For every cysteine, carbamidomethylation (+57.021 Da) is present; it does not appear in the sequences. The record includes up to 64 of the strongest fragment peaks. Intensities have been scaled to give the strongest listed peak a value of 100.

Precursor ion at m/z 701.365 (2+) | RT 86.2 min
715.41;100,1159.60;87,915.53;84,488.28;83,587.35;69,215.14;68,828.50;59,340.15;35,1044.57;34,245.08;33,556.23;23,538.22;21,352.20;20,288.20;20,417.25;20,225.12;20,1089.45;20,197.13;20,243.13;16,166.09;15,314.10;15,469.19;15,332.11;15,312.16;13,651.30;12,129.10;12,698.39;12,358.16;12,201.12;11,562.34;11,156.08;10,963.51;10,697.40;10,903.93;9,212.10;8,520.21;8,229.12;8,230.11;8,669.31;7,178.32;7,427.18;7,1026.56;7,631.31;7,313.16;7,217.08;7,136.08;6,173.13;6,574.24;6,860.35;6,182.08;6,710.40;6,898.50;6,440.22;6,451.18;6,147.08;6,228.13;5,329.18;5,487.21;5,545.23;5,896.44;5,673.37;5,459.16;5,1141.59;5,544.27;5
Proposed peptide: ELDESLQVAERL [almost certain]
Modified residues: none
Chemical formula: C59H100N16O23
Matched intensity: 76%
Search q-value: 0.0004
Protein's organism: Homo sapiens
Precursor neutral mass: 1400.715 Da
Peak assignments:
* 288.20 = y2
* 417.25 = y3
* 488.28 = y4
* 587.35 = y5
* 715.41 = y6
* 828.50 = y7
* 915.53 = y8
* 1044.57 = y9
* 1159.60 = y10
* 243.13 = b2
* 358.16 = b3
* 487.21 = b4
* 574.24 = b5
* 697.40 = y6-H2O
* 698.39 = y6-NH3
* 898.50 = y8-NH3
* 1026.56 = y9-H2O
* 1141.59 = y10-H2O
* 225.12 = b2-H2O
* 340.15 = b3-H2O
* 469.19 = b4-H2O
* 556.23 = b5-H2O
* 669.31 = b6-H2O
* 896.44 = b8-H2O
* 215.14 = a2
* 173.13 = internal SL-CO
* 201.12 = internal SL
* 217.08 = internal ES
* 228.13 = internal QV
* 229.12 = internal LD
* 245.08 = internal DE
* 314.10 = internal DES-H2O
* 329.18 = internal SLQ
* 332.11 = internal DES

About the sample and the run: Sample origin: Homo sapiens. Protease used: chymotrypsin. Fragmentation mode: HCD.